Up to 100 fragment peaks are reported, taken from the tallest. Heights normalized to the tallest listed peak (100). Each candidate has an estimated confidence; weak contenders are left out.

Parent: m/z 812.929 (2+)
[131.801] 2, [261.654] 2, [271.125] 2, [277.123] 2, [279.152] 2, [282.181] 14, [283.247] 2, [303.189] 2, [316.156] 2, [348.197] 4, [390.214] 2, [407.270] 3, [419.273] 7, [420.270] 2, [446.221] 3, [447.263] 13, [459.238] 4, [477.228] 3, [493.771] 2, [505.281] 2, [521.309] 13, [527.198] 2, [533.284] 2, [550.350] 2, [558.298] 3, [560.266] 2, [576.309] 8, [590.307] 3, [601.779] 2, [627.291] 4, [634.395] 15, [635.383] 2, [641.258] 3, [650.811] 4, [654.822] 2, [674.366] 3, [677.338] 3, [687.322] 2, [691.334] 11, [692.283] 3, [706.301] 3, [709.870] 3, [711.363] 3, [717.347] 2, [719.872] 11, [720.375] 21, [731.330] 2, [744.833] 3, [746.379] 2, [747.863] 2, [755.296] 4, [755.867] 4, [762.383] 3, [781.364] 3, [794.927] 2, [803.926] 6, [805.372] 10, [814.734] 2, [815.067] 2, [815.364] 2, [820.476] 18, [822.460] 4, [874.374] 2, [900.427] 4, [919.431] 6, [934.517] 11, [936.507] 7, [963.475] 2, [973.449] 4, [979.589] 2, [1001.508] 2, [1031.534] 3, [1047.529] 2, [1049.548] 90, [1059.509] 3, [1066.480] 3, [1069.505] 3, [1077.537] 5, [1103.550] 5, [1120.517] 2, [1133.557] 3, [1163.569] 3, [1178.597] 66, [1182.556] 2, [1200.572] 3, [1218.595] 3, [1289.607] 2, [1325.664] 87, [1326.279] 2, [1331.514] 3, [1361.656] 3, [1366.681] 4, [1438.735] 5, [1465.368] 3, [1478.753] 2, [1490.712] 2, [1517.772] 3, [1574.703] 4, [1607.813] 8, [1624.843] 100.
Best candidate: VSIFEN(deam)NWLNFIK - confident, 99%
Modifications: deamidation on N6
Explained intensity: 68%
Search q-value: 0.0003
Protein's organism: Phytophthora nicotianae
Precursor neutral mass: 1623.843 Da
Order not fixed by the main ion series: V1-S2, F11-I12
Peak annotations: 282.181 is b3-H2O+, 348.197 is int(SIF), 407.270 is y3+, 447.263 is b4+, 521.309 is y4+, 558.298 is b5-H2O+, 576.309 is b5+, 634.395 is y5+, 654.822 is y10-NH3++, 691.334 is b6+, 711.363 is y11-NH3++, 719.872 is y11++, 803.926 is parent-H2O++, 805.372 is b7+, 820.476 is y6+, 934.517 is y7+, 973.449 is b8-H2O+, 1049.548 is y8+, 1178.597 is y9+, 1200.572 is b10-H2O+, 1218.595 is b10+, 1325.664 is y10+, 1438.735 is y11+, 1478.753 is b12+, 1624.843 is parent+

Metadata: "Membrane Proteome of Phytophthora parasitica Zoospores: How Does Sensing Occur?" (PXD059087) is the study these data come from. Species sampled: Phytophthora nicotianae. Experimental condition: material: zoospore flagella membrane fraction; time: zoospore stage; medium: V8 liquid medium, then 2% water agar for 7 days, zoospores released in water; extract: membrane-enriched (Mem-PER), SDS-PAGE gel band in-gel tryptic digest. Proteins were digested with trypsin. Acquisition was done on timsTOF Pro.